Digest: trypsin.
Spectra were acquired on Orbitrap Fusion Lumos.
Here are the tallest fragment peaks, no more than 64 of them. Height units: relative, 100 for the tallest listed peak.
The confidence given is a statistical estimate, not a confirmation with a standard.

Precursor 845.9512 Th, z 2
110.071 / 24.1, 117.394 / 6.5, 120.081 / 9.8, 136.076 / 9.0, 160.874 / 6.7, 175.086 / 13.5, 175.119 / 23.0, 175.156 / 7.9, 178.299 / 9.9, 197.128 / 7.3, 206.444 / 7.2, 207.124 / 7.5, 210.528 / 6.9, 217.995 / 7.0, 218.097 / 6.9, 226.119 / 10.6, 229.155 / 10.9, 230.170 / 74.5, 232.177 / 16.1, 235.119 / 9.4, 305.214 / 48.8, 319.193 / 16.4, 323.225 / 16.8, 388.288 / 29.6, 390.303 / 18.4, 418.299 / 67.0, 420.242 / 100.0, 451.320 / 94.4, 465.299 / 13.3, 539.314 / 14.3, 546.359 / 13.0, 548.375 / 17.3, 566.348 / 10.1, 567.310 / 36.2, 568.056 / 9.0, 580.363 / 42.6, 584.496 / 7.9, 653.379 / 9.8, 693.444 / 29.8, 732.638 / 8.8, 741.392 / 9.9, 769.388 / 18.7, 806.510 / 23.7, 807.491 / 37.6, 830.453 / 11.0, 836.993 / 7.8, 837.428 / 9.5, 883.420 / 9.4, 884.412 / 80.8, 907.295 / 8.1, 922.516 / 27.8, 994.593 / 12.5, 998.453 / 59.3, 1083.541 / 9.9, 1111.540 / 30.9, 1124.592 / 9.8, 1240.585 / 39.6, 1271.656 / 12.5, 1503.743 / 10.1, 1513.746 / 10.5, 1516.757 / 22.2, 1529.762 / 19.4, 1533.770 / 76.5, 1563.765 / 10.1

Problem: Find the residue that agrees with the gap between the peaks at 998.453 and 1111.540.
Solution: A residue mass of 113.084, that of leucine or isoleucine (L/I), matches the observed gap of 113.087.

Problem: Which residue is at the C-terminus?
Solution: It is lysine (K).

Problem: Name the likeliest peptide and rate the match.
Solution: {"[TMTpro]-DFW[Oxidation]DNLEK[TMTpro]": "90%"}

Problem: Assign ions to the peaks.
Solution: 420.242 b1, 451.320 y1, 884.412 b4, 998.453 b5, 305.214 intact tag, 580.363 y2, 1240.585 b7, 807.491 y4, 567.310 b2, 1111.540 b6, 693.444 y3, 922.516 y5, 769.388 b3, 539.314 a2, 1271.656 y7, 741.392 a3, 1083.541 a6, 1124.592 y6, 120.081 immonium F

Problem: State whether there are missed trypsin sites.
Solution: The peptide contains none.